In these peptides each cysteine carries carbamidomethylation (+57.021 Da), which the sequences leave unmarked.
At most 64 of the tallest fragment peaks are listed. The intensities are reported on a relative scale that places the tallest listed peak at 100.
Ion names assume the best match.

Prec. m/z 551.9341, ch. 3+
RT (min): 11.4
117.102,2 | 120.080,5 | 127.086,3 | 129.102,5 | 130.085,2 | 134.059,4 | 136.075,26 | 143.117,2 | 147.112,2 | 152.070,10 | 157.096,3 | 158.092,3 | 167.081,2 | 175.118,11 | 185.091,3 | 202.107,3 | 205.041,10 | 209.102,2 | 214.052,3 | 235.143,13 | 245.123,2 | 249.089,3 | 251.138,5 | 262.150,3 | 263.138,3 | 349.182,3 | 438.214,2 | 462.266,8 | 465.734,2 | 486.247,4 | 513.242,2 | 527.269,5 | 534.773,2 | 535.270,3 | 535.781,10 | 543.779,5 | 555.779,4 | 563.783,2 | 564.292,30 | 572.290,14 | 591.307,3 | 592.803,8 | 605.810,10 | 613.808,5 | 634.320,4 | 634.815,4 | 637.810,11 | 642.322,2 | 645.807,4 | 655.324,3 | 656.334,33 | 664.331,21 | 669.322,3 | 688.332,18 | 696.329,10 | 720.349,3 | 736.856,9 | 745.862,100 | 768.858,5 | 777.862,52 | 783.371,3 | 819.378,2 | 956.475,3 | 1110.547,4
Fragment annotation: 136.08 imm Y, 158.09 y1-NH3, 175.12 y1, 235.14 a2, 245.12 y2-NH3, 262.15 y2, 263.14 b2, 349.18 y3, 462.27 y4, 534.77 y9-H2O++, 535.27 y9-NH3++, 543.78 y9++, 572.29 y10++, 591.31 y5, 613.81 y11-CH4SO++, 645.81 y11++, 664.33 y12-CH4SO++, 696.33 y12++, 720.35 y6, 745.86 y13-CH4SO++, 768.86 y13-H2O++, 777.86 y13++, 956.48 y8-NH3
Candidate peptides:
1. VYTM[Oxidation]GP[Oxidation]PREELSSR, 0.50
2. VYTM[Oxidation]GPP[Oxidation]REELSSR, 0.05
Precursor neutral mass: 1652.780 Da

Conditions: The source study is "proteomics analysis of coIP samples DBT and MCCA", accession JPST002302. The specimen is from Mus musculus. Experimental condition: genotype: wild type; treatment: anti-DBT antibody pull-down. Enzyme used for proteolysis: trypsin. Instrument and fragmentation method: Q Exactive, HCD.